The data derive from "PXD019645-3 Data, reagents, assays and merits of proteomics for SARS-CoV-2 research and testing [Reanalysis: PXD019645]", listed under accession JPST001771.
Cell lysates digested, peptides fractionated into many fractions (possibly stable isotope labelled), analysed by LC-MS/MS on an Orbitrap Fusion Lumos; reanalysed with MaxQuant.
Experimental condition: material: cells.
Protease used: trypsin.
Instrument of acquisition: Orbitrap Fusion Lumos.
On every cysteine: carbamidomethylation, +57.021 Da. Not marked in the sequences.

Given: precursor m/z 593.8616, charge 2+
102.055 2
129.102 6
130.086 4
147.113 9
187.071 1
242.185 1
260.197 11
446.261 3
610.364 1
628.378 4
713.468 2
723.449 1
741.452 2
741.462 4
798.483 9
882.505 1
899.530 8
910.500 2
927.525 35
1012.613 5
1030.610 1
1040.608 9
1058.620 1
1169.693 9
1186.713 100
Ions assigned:
m/z 147.11: y1 +K
m/z 260.20: y2 +L
m/z 446.26: y4 +GE
m/z 1030.61: y10
m/z 628.38: b6
m/z 741.46: b7 +L
m/z 798.48: b8 +G
m/z 927.53: b9 +E
m/z 1040.61: b10 +L
m/z 129.10: y1-18
m/z 130.09: y1-17
m/z 242.19: y2-18
m/z 610.36: b6-18
m/z 723.45: b7-18
m/z 910.50: b9-17
m/z 713.47: a7
m/z 899.53: a9
m/z 1012.61: a10
m/z 1186.71: prec
m/z 187.07: int GE
m/z 102.06: immonium E
Sequences that fit:
* RLGLSTLGELK	firm, 99%
Precursor mass error: +0.4 ppm
Residues whose order the peaks leave open: L2-T6